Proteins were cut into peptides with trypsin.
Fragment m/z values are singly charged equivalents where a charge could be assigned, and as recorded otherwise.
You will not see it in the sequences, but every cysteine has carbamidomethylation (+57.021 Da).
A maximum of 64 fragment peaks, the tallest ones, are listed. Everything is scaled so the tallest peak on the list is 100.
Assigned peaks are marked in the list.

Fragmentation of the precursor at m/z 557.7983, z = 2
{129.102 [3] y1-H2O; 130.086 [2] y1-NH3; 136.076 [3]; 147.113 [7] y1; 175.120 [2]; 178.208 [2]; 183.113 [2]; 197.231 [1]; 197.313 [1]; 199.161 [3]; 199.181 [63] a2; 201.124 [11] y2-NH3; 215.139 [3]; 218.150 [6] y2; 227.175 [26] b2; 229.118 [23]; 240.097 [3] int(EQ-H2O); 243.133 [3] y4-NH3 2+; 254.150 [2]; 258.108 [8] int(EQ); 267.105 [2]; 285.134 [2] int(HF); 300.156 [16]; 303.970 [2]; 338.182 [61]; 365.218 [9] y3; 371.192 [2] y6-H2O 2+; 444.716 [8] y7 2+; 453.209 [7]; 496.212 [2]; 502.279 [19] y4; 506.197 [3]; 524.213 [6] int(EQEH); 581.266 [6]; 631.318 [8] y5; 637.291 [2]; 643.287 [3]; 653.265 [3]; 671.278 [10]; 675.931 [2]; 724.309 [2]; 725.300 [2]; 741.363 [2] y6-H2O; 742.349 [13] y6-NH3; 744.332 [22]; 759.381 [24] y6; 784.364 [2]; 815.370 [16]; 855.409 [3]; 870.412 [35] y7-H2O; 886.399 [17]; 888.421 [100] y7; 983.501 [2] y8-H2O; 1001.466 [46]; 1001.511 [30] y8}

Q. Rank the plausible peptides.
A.
* LLEQEHFAK (prob. 99%)

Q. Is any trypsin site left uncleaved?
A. Zero missed sites.

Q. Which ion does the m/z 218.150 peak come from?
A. The signal at m/z 218.150 is annotated y2: the last 2 residues (AK), charge 1+.

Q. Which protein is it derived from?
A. Spectrin alpha chain isoform X1 (LOC118262349, A0A9R0DVP7, Spodoptera frugiperda), residues 642 to 650; the same sequence is also encoded elsewhere (other genes: 1).